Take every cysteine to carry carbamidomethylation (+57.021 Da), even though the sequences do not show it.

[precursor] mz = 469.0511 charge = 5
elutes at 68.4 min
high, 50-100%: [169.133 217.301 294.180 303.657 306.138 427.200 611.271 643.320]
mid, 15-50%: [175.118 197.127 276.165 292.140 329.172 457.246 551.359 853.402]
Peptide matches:
- ERMGHIELKAPVSHIWYFK (fairly confident, 90%)
Explained intensity: 62%
Bond coverage: 5 of 18
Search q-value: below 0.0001
Source protein: DNA-directed RNA polymerase subunit beta' (rpoC, Q8DS47)
Protein positions: 90-108
Taxon: Streptococcus mutans
Precursor neutral mass: 2340.219 Da
Ion assignments: 169.133 internal-PV-CO, 197.127 internal-PV, 294.180 y_2, 306.138 b_5²⁺, 427.200 b_7²⁺, 457.246 y_3, 611.271 b_5, 643.320 y_4, 853.402 b_7

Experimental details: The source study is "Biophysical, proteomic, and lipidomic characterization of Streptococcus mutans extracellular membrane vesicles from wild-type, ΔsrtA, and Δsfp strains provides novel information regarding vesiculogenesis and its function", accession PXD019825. The sample comes from Streptococcus mutans serotype C. The sample was digested using trypsin. Note that the instrument was Q Exactive HF.